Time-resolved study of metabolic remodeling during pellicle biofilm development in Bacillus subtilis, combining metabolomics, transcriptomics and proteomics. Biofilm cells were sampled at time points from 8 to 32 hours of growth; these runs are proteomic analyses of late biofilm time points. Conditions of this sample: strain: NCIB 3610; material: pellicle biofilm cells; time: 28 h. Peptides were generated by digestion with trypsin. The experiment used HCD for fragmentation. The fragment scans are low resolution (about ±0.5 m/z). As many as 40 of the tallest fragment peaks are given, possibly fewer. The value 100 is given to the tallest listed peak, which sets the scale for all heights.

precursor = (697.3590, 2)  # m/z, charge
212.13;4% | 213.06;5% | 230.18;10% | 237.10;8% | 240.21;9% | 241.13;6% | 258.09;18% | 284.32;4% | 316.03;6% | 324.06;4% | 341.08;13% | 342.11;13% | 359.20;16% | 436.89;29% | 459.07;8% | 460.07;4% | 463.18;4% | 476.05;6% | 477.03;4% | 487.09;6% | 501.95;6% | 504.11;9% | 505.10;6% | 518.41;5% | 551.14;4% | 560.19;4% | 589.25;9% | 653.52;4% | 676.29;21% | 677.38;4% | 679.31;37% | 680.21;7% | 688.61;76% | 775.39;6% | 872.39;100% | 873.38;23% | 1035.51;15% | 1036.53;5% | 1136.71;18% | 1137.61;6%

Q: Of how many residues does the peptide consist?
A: Residues: 12.

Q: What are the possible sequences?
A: QETYPVSSAQKR
Probability correct: 99%

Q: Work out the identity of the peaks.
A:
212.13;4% n/a | 213.06;5% n/a | 230.18;10% a2 | 237.10;8% n/a | 240.21;9% n/a | 241.13;6% n/a | 258.09;18% b2 | 284.32;4% n/a | 316.03;6% n/a | 324.06;4% n/a | 341.08;13% b3-H2O | 342.11;13% n/a | 359.20;16% b3 | 436.89;29% y8(2+) | 459.07;8% n/a | 460.07;4% n/a | 463.18;4% n/a | 476.05;6% n/a | 477.03;4% n/a | 487.09;6% n/a | 501.95;6% n/a | 504.11;9% b4-H2O | 505.10;6% n/a | 518.41;5% y9(2+) | 551.14;4% n/a | 560.19;4% n/a | 589.25;9% y5 | 653.52;4% n/a | 676.29;21% y6 | 677.38;4% y6 iso1 | 679.31;37% n/a | 680.21;7% n/a | 688.61;76% prec-H2O(2+) | 775.39;6% y7 | 872.39;100% y8 | 873.38;23% y8 iso1 | 1035.51;15% y9 | 1036.53;5% y9 iso1 | 1136.71;18% y10 | 1137.61;6% y10 iso1

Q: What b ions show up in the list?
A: b2 and b3.

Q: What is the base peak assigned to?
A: m/z 872.39, ion y8, the last 8 residues (PVSSAQKR), charge 1+.

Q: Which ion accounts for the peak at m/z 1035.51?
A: Ion y9 is the peak at m/z 1035.51: the last 9 residues (YPVSSAQKR), charge 1+.

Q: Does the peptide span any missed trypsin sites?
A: 1 skipped, after K11.